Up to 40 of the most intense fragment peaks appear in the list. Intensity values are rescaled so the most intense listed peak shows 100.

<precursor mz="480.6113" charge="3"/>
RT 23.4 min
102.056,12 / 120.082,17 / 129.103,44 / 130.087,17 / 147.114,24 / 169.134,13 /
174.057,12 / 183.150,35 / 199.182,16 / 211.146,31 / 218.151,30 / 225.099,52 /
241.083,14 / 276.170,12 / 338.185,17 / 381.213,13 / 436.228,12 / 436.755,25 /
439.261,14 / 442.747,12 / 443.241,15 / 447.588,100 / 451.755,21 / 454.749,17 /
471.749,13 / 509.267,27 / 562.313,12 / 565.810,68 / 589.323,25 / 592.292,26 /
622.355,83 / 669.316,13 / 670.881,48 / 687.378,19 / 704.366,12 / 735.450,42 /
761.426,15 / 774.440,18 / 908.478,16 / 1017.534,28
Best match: VPLIDQGKIEEAK (near certain, 99%)
Mods: none | Backbone bonds with an ion: 9 of 12 | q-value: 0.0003 | Protein match: YfdX protein (C3Y92_06060, A0A4P6HNT1) | Neutral mass: 1438.812 Da | Cleavage: one end was not made by the enzyme | Stretches of unproven order: G7-K8, I9-E11
Peak assignments: y12^3 = 447.59, y11^2 = 622.36, y10^2 = 565.81, y12^2 = 670.88, y1-H2O = 129.10, int(PL-CO) = 183.15, int(PL) = 211.15, y2 = 218.15, y9 = 1017.53, y9^2 = 509.27, y5 = 589.32, y1 = 147.11, y8^2 = 451.76, y7 = 774.44, y1-NH3 = 130.09, y8-NH3^2 = 443.24, int(PLID) = 439.26, a2 = 169.13, Imm-E = 102.06, y8-H2O^2 = 442.75

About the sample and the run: Sample details: material: cells; genotype: wild type; treatment: electron donor: ethanol; dose: 20 mM; medium: sulfate basal medium with cobalt and vitamin B12; time: mid-exponential phase. Peptides were produced with trypsin as the protease. Acquired on Orbitrap Exploris 480 with HCD.